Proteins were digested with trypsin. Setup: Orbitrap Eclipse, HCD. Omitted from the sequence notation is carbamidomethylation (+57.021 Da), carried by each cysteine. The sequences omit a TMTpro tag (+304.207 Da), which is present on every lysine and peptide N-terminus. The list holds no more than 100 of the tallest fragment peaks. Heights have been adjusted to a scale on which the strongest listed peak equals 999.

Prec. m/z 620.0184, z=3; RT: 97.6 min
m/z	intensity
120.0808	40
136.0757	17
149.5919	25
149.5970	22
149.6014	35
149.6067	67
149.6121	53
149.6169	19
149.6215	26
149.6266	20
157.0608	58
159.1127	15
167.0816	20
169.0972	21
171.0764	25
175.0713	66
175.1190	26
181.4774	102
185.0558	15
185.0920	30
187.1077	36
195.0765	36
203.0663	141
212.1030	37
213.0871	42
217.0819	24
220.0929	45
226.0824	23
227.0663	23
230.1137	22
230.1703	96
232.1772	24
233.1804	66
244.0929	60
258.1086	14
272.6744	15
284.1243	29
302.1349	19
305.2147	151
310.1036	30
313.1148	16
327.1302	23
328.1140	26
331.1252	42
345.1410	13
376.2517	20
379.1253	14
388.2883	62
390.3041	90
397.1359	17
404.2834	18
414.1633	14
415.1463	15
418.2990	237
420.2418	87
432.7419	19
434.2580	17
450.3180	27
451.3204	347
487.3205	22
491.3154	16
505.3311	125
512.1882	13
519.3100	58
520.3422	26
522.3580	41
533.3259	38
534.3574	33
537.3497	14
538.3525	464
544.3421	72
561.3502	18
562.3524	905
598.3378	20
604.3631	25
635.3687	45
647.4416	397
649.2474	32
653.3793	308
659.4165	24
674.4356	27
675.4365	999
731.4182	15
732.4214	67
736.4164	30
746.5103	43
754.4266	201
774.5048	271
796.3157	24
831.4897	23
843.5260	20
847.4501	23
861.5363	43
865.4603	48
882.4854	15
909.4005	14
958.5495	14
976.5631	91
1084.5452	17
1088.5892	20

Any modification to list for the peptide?
The answer is yes: deamidation on N10.

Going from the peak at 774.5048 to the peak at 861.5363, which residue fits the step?
Gap: 87.0315 | Match: serine (S) | Residue mass: 87.0320

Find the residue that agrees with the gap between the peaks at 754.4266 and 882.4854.
The two peaks differ by 128.0588; this matches glutamine (Q), residue mass 128.0586.

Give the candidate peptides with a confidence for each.
  LSGIVSDQTN[Deamidated]SK | 0.99

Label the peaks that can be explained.
| m/z | ion |
|---|---|
| 159.1127 | int VS-28 |
| 169.0972 | int VS-18 |
| 175.0713 | int SD-28 |
| 185.0558 | int SD-18 |
| 187.1077 | int VS |
| 203.0663 | int SD |
| 212.1030 | int QT-18 |
| 217.0819 | int TN[Deamidated] |
| 230.1137 | int QT |
| 244.0929 | int DQ |
| 284.1243 | int VSD-18 |
| 302.1349 | int VSD |
| 305.2147 | whole tag |
| 313.1148 | int SDQ-18 |
| 327.1302 | int DQT-18 |
| 331.1252 | int SDQ |
| 345.1410 | int DQT |
| 390.3041 | a1 |
| 418.2990 | b1 |
| 432.7419 | y5-18^2 |
| 451.3204 | y1 |
| 487.3205 | b2-18 |
| 505.3311 | b2 |
| 520.3422 | y2-18 |
| 534.3574 | a3 |
| 538.3525 | y2 |
| 544.3421 | b3-18 |
| 562.3524 | b3 |
| 635.3687 | y3-18 |
| 647.4416 | a4 |
| 653.3793 | y3 |
| 675.4365 | b4 |
| 736.4164 | y4-18 |
| 746.5103 | a5 |
| 754.4266 | y4 |
| 774.5048 | b5 |
| 843.5260 | b6-18 |
| 861.5363 | b6 |
| 865.4603 | y5-17 |
| 882.4854 | y5 |
| 958.5495 | b7-18 |
| 976.5631 | b7 |
| 1084.5452 | y7 |

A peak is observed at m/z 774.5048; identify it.
The identity of the m/z 774.5048 peak is b5: the first 5 residues (LSGIV), charge 1+.